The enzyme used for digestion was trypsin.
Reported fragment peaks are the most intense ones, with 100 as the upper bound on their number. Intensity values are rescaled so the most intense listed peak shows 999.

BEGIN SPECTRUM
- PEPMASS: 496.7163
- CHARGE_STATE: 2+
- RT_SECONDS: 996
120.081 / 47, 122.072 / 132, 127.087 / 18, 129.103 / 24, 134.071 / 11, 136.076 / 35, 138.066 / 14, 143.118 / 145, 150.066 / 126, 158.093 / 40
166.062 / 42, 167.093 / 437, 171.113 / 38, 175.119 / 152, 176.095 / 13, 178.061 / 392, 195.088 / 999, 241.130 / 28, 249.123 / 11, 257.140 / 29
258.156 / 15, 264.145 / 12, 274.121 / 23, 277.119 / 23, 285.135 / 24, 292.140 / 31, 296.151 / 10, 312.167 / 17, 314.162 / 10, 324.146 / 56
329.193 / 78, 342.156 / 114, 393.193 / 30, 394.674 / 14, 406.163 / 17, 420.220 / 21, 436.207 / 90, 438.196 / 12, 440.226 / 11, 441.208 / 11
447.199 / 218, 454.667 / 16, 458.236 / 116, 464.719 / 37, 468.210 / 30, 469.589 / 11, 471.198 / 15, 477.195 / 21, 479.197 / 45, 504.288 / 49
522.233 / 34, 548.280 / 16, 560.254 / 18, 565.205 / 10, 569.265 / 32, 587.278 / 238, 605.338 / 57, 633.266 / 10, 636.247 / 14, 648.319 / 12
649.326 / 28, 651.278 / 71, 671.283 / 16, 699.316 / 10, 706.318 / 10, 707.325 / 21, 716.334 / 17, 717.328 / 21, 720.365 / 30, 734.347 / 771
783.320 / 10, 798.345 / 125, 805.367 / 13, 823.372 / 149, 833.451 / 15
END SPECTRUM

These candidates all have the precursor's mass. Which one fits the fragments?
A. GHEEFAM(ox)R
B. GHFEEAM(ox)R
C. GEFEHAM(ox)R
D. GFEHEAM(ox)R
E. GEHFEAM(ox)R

B (GHFEEAM(ox)R).

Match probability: 0.99
Peak assignments:
  195.09 b2
  734.35 y6-CH4SO
  167.09 a2
  587.28 y5-CH4SO
  175.12 y1
  798.35 y6
  458.24 y4-CH4SO
  342.16 b3
  436.21 y7-CH4SO^2
  329.19 y3-CH4SO
  651.28 y5
  324.15 b3-H2O
  120.08 imm F
  158.09 y1-NH3
  464.72 prec-CH4SO^2
  522.23 y4
  393.19 y3
  468.21 y7^2
  477.20 internal-FEEA
  406.16 internal-FEE
  671.28 b6
  258.16 y2-CH4SO
  471.20 b4
  314.16 a3
  633.27 y5-H2O